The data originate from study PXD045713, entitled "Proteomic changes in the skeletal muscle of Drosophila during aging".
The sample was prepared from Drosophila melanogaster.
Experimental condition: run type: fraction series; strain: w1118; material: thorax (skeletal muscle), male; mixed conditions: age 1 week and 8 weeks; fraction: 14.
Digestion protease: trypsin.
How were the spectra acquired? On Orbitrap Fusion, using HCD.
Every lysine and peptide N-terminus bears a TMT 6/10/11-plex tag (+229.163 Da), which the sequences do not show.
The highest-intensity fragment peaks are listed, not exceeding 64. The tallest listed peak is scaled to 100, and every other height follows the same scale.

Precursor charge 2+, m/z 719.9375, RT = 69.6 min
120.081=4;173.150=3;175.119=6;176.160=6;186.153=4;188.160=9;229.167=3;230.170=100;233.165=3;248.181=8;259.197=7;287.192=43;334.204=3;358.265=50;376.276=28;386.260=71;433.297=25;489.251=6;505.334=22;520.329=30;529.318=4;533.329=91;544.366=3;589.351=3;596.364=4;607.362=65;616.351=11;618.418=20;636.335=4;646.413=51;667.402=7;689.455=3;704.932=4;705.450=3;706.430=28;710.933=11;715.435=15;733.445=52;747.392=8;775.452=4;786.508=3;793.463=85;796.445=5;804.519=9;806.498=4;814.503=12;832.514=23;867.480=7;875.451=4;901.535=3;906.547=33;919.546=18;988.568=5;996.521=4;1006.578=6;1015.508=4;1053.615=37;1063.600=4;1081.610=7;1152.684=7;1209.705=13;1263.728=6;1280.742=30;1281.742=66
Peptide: GVFISVSSGK
Chance of being right: 0.99
Elemental formula: C60[13C]8H113N13[15N]2O18
Monoisotopic mass: 1437.8597 Da
Matched intensity: 79%
Bonds covered: 9 of 9
From protein: Lectin type C (lectin-28C, Q9VLW1)
Protein positions: 208-217
Taxon: Drosophila melanogaster
Neutral mass: 1437.860 Da
Order taken from the database: none
Peak labels:
120.081=4 = immonium F;173.150=3 = unknown;175.119=6 = unknown;176.160=6 = unknown;186.153=4 = unknown;188.160=9 = unknown;229.167=3 = unknown;230.170=100 = tag ion;233.165=3 = unknown;248.181=8 = unknown;259.197=7 = a(1);287.192=43 = b(1);334.204=3 = unknown;358.265=50 = a(2);376.276=28 = y(1);386.260=71 = b(2);433.297=25 = y(2);489.251=6 = unknown;505.334=22 = a(3);520.329=30 = y(3);529.318=4 = unknown;533.329=91 = b(3);544.366=3 = unknown;589.351=3 = y(4)-H2O;596.364=4 = unknown;607.362=65 = y(4);616.351=11 = unknown;618.418=20 = a(4);636.335=4 = unknown;646.413=51 = b(4);667.402=7 = unknown;689.455=3 = unknown;704.932=4 = unknown;705.450=3 = a(5);706.430=28 = y(5);710.933=11 = precursor-H2O++;715.435=15 = b(5)-H2O;733.445=52 = b(5);747.392=8 = unknown;775.452=4 = y(6)-H2O;786.508=3 = unknown;793.463=85 = y(6);796.445=5 = unknown;804.519=9 = a(6);806.498=4 = unknown;814.503=12 = b(6)-H2O;832.514=23 = b(6);867.480=7 = unknown;875.451=4 = unknown;901.535=3 = b(7)-H2O;906.547=33 = y(7);919.546=18 = b(7);988.568=5 = b(8)-H2O;996.521=4 = unknown;1006.578=6 = b(8);1015.508=4 = unknown;1053.615=37 = y(8);1063.600=4 = b(9);1081.610=7 = unknown;1152.684=7 = y(9);1209.705=13 = unknown;1263.728=6 = unknown;1280.742=30 = unknown;1281.742=66 = unknown